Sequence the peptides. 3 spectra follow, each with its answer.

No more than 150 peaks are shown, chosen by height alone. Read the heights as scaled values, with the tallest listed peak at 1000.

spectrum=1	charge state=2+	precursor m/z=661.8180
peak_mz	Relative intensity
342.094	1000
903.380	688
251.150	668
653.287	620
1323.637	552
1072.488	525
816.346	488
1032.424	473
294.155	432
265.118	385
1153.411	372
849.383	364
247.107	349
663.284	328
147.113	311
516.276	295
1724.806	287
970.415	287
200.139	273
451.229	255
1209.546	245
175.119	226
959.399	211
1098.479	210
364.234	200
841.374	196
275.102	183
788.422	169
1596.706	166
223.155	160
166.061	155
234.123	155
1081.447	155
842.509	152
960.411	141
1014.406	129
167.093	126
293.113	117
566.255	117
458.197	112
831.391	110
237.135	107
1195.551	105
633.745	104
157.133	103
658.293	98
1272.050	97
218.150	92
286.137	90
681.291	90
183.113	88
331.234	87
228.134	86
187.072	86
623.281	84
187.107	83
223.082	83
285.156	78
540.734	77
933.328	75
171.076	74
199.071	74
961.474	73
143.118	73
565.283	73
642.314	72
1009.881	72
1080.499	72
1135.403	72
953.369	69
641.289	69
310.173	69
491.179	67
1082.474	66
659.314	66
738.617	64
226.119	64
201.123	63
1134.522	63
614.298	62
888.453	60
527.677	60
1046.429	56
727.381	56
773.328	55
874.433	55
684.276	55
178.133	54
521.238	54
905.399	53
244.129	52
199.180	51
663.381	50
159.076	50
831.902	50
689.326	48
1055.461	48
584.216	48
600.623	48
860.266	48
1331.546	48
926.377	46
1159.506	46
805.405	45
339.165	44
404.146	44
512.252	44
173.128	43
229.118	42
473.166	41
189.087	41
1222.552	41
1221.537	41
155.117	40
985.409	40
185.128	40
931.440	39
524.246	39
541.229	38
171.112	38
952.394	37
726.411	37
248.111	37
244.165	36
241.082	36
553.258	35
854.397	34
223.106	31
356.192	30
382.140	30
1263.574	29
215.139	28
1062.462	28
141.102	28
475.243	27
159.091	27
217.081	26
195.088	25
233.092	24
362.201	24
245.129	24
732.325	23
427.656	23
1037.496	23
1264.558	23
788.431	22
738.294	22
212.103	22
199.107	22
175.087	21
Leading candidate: LHLWDHEMNK - 99%
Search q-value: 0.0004
Assigned peaks:
147.113	y1
521.238	y4
658.293	y5
773.328	y6
959.399	y7
1072.488	y8
1209.546	y9
251.150	b2
364.234	b3
931.440	b7
244.129	y2-17
1055.461	y8-17
1159.506	b9-17
223.155	a2
159.091	Imm-W

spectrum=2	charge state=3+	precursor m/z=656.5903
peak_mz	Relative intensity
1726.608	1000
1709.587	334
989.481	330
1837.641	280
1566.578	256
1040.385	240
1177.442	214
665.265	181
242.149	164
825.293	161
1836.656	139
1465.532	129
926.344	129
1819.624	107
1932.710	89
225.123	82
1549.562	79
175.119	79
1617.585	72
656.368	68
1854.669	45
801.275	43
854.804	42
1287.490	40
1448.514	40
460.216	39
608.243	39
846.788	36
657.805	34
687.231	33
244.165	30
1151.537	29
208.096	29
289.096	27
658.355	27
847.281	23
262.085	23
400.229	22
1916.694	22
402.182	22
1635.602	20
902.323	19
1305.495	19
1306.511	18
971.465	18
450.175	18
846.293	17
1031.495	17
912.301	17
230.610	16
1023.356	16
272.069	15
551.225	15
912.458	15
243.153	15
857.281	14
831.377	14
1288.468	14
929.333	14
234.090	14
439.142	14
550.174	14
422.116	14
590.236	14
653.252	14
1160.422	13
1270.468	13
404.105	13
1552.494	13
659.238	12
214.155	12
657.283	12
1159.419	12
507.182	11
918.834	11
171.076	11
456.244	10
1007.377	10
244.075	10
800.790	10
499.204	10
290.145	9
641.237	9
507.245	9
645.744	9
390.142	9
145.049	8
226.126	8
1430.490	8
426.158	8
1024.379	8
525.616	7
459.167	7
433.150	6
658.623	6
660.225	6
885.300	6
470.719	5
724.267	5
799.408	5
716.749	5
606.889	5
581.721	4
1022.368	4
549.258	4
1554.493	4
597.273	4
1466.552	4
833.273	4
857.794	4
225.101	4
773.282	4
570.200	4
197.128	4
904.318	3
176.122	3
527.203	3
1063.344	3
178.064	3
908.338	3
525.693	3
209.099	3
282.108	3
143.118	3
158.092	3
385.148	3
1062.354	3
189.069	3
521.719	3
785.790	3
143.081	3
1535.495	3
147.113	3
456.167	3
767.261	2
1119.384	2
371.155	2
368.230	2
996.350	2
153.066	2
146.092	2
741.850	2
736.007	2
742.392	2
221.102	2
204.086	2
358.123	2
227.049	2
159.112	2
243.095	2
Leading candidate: LQC[+57.0215]TC[+57.0215]QHNTC[+57.0215]GGTC[+57.0215]DR - 99%
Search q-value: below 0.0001
Assigned peaks:
175.119	y1
290.145	y2
450.175	y3
551.225	y4
608.243	y5
665.265	y6
825.293	y7
926.344	y8
1040.385	y9
1177.442	y10
1305.495	y11
653.252	y11^2+
1465.532	y12
1566.578	y13
1726.608	y14
1854.669	y15
242.149	b2
402.182	b3
158.092	y1-17
433.150	y3-17
590.236	y5-18
908.338	y8-18
1022.368	y9-18
1023.356	y9-17
1160.422	y10-17
1287.490	y11-18
1288.468	y11-17
1448.514	y12-17
724.267	y12-18^2+
1549.562	y13-17
1709.587	y14-17
854.804	y14-18^2+
1836.656	y15-18
1837.641	y15-17
918.834	y15-18^2+
225.123	b2-17
385.148	b3-17
214.155	a2
234.090	internal C[+57.0215]T-28
244.075	internal C[+57.0215]T-18
262.085	internal C[+57.0215]T
289.096	internal QC[+57.0215]
390.142	internal QC[+57.0215]T
404.105	internal C[+57.0215]TC[+57.0215]-18
422.116	internal C[+57.0215]TC[+57.0215]
527.203	internal TC[+57.0215]QH
550.174	internal QC[+57.0215]TC[+57.0215]
176.122	y1 M+1
226.126	b2-17 M+1
243.153	b2 M+1

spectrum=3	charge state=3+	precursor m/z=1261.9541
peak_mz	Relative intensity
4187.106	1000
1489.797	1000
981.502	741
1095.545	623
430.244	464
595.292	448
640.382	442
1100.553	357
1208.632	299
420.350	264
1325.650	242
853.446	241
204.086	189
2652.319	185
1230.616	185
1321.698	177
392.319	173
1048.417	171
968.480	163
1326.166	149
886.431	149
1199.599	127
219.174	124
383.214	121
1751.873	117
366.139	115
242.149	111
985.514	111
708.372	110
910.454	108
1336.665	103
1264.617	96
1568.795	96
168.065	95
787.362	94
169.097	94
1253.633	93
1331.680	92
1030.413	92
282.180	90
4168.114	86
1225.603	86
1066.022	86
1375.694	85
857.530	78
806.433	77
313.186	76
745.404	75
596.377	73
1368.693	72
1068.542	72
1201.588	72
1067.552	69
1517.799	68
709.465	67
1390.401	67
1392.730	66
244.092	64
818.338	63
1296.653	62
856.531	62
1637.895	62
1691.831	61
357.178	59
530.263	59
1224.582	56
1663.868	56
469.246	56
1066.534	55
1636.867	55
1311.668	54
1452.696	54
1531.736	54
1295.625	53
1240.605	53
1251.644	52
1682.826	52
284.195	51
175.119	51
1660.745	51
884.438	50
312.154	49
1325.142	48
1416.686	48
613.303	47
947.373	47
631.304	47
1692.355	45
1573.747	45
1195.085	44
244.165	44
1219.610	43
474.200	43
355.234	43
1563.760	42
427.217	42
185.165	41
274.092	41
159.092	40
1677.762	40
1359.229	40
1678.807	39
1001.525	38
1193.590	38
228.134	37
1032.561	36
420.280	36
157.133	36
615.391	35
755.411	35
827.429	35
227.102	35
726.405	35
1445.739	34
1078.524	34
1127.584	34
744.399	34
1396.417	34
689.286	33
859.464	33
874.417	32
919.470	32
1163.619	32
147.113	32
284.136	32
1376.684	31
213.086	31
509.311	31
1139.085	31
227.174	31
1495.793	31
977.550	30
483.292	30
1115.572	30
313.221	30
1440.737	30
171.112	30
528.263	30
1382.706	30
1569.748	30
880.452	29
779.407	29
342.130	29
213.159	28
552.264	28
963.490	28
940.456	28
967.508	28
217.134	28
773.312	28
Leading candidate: SSPMASGAEETPGFLDTLLQDFPALLNPEDPLPWK - 90%
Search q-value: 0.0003
Assigned peaks:
147.113	y1
430.244	y3
640.382	y5
755.411	y6
884.438	y7
981.502	y8
1095.545	y9
1208.632	y10
1321.698	y11
1392.730	y12
1489.797	y13
745.404	y13^2+
1636.867	y14
1751.873	y15
1368.693	y24^2+
474.200	b5
689.286	b8
818.338	b9
947.373	b10
1048.417	b11
963.490	y8-18
1078.524	y9-17
1375.694	y12-17
1311.668	y23-17^2+
1682.826	y31-17^2+
1030.413	b11-18
1660.745	b17-18
282.180	internal PAL
342.130	internal PED
355.234	internal LLQ
357.178	internal LQD
530.263	internal PGFLD
552.264	internal PEDPL
631.304	internal PGFLDT
159.092	Imm-W

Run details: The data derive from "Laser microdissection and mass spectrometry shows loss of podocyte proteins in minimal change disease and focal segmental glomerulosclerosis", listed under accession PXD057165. The material is from Homo sapiens. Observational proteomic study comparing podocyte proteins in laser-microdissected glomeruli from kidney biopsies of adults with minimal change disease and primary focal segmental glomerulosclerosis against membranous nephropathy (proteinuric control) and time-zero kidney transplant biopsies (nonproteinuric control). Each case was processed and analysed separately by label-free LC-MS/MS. Experimental condition: material: kidney glomeruli (laser-microdissected, FFPE biopsy); clinical group: membranous nephropathy. The digest was prepared with trypsin. The data come from Q Exactive.